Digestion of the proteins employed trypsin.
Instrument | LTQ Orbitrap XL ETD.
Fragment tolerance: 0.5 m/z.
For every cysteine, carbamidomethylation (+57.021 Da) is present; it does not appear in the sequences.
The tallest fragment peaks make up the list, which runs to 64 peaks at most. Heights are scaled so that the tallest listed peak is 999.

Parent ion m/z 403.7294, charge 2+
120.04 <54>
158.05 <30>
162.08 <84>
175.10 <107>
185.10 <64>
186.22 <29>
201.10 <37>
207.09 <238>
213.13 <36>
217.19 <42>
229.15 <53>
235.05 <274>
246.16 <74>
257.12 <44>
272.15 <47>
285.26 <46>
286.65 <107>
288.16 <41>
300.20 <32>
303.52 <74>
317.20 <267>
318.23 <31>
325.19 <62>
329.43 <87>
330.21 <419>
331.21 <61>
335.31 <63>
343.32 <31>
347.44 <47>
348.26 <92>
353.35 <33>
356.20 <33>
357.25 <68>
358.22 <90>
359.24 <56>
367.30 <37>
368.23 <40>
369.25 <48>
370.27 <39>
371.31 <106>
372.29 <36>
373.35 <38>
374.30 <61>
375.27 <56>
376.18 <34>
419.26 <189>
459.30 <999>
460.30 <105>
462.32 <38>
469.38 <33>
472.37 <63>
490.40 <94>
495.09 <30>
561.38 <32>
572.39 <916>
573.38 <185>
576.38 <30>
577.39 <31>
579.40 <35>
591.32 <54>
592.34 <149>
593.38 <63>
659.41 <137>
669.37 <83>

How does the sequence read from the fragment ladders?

Since the precursor at m/z 403.7294 has charge 2+, its neutral mass is 805.444 Da.

With water plus a proton (19.018) as the starting point, the y ladder from the C-terminus reads:
y1 175.10: +156.08 = R
y2 246.16: +71.06 = A
y3 317.20: +71.04 = A
y5 459.30: +142.10 = perhaps A + A
y6 572.39: +113.09 = L/I
y7 659.41: +87.02 = S
Delta (MH+ - last y): 147.04 = F

b ladder as read from the N-terminus, with a proton (1.007) as the base:
b2 235.05: +234.04 = tentatively A + Y, or F + S, or H + P, or M(+15.99) + S, order unknown
b3 348.26: +113.21 = L/I
b4 419.26: +71.00 = A
b5 490.40: +71.14 = A
b6 561.38: +70.98 = A
Gap from the last b ion to MH+ - H2O: 227.06 = tentatively A + R, or K/Q + V, or L/I + N, order unknown

The spectrum matches FSLAAAAR, whose calculated mass is 805.445 Da. These steps cannot tell L from I.

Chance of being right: 99%
Peak assignments:
175.10 → y1
246.16 → y2
317.20 → y3
459.30 → y5
572.39 → y6
286.65 → y6++
659.41 → y7
235.05 → b2
348.26 → b3
419.26 → b4
490.40 → b5
561.38 → b6
229.15 → y2-NH3
300.20 → y3-NH3
371.31 → y4-NH3
217.19 → b2-H2O
472.37 → b5-H2O
207.09 → a2
462.32 → a5
330.21 → b3-H2O or y7++
372.29 → y4-NH3 isotope
460.30 → y5 isotope
573.38 → y6 isotope